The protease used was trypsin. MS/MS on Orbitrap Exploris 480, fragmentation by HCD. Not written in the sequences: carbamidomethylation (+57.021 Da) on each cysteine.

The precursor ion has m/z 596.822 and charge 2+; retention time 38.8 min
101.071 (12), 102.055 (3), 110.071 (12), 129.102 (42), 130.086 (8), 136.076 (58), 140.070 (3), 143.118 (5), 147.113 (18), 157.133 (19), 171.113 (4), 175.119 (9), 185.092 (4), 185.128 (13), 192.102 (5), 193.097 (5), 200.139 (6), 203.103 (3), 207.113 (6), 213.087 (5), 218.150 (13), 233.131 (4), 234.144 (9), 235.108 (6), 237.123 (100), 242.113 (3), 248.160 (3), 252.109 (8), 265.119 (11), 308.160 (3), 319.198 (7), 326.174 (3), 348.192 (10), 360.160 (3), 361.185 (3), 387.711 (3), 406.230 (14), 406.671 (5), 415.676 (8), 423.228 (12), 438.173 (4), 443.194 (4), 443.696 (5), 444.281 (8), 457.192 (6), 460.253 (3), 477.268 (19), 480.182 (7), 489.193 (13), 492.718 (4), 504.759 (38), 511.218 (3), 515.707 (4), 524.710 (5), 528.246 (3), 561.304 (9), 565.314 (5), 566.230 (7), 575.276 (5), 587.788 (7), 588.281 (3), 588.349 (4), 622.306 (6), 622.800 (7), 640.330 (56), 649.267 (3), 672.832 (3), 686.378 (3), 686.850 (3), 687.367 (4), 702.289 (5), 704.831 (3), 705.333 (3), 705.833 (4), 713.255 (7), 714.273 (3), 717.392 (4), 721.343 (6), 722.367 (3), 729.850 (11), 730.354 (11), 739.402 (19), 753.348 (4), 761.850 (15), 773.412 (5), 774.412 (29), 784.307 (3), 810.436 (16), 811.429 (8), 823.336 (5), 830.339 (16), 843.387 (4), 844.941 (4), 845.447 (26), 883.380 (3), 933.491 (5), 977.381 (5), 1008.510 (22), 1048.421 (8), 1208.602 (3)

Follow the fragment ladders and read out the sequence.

The uncharged mass of the precursor at m/z 596.822 (2+) is 1191.629 Da.

y series | from C-terminus | start H2O + H+ (19.018):
y1 175.119: +156.101 = R
y ion 361.185: +186.066 = maybe W, or A + D, or E + G; order not shown
y ion 460.253: +99.068 = V
y ion 588.349: +128.096 = K
y ion 717.392: +129.043 = E
y ion 774.412: +57.020 = G
y ion 845.447: +71.035 = A
y ion 1008.510: +163.063 = Y
Interval from the last y ion to the full peptide (MH+): 184.13 = maybe A + L/I; order not shown

b ions in order from the N-terminus, measured from a proton (1.007):
b2 185.128: +184.121 = maybe A + L/I; order not shown
b3 348.192: +163.064 = Y

From these steps alone: <gap 184.121>YAGEKV<gap 186.066>R.

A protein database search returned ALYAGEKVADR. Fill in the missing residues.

The gap of 184.121 is AL, calculated 184.121.
The gap of 186.066 is AD, calculated 186.064.
Total: 1191.625 Da calculated, 1191.629 Da from the precursor.

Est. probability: 0.99
Assignments:
136.076  immonium Y
504.759  y9^2
774.412  y7
845.447  y8
1008.510  y9
157.133  a2
185.128  b2
423.228  y8^2
348.192  b3
175.119  y1
561.304  y10^2
717.392  y6
588.349  y5
387.711  y7^2
460.253  y4
361.185  y3
102.055  immonium E
Likely interfering peptide: TYGGHGEQM(ox)AVYASTAK/3 at m/z 596.27, with y1 147.113, y2 218.150, b2 265.119, y3 319.198, y4 406.230, y5 477.268, y6 640.330, b7 702.289, y7 739.402, y8 810.436, b8 830.339, b9 977.381, b10 1048.421